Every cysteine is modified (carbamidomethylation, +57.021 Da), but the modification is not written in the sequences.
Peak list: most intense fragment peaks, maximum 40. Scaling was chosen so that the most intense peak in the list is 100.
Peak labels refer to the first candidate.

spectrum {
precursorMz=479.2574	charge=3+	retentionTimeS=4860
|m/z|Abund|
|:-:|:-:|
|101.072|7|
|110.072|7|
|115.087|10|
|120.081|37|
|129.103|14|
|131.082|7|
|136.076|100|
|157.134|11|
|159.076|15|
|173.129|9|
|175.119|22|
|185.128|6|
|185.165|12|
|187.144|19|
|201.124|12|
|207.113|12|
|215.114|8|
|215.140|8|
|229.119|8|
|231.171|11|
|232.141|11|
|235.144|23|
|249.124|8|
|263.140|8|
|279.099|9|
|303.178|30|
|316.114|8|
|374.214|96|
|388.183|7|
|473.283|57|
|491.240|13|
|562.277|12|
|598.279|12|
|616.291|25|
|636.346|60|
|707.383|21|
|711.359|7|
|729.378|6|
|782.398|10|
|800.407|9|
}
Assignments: 175.119 y1 | 232.141 y2 | 303.178 y3 | 374.214 y4 | 473.283 y5 | 636.346 y6 | 707.383 y7 | 159.076 b2 | 388.183 b5 | 616.291 b7 | 729.378 b8 | 800.407 b9 | 215.114 y2-NH3 | 598.279 b7-H2O | 782.398 b9-H2O | 131.082 a2 | 157.134 int. AL-CO | 185.128 int. AL | 201.124 int. LD-CO | 229.119 int. LD | 235.144 int. YV-CO | 263.140 int. YV | 136.076 immonium Y
Top hit: TGSAALDLAYVAAGR (prob. 99%)
PTMs: none; Molecular formula: C62H102N18O21; Error: +2.6 ppm; Share of listed intensity explained: 74%; Taxon: Escherichia coli; Observed mass: 1434.750 Da

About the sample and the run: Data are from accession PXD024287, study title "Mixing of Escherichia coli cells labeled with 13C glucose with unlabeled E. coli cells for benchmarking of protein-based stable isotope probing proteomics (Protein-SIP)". The sample comes from Escherichia coli. Sample details: strain: K-12; material: cell pellet; medium: M9 minimal medium with glucose. enzyme=trypsin. Data were collected with HCD fragmentation on Q Exactive Plus.